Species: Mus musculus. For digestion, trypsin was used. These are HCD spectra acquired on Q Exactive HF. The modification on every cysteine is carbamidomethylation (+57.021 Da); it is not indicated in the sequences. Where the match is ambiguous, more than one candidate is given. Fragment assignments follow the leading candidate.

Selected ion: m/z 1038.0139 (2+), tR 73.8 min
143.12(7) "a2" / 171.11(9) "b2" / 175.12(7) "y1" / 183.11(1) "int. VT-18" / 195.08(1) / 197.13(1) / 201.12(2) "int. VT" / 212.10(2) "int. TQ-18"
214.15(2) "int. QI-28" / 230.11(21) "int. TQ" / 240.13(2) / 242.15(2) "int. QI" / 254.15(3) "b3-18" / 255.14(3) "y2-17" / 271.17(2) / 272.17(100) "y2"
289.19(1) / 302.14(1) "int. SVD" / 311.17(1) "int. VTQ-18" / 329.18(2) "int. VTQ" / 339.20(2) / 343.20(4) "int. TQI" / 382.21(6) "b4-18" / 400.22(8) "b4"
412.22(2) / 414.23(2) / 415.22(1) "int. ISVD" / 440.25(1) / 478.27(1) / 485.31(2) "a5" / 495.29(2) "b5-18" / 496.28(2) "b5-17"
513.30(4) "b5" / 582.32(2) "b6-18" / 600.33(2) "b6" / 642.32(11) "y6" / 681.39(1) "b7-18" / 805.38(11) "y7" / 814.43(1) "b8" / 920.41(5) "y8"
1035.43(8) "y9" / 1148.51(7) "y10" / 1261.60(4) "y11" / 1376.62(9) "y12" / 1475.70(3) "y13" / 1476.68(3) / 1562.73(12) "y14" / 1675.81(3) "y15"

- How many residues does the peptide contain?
  19 residues.

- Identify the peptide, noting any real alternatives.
  AVTQISVDLIDDYPASDPR
Confidence in the match: very strong

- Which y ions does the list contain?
  y1, y2, y6, y7, y8, y9, y10, y11, y12, y13, y14 and y15.

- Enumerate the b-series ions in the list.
  b2, b4, b5, b6 and b8.

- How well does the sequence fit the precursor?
  A theoretical m/z of 1038.0182 puts the error at -4.2 ppm.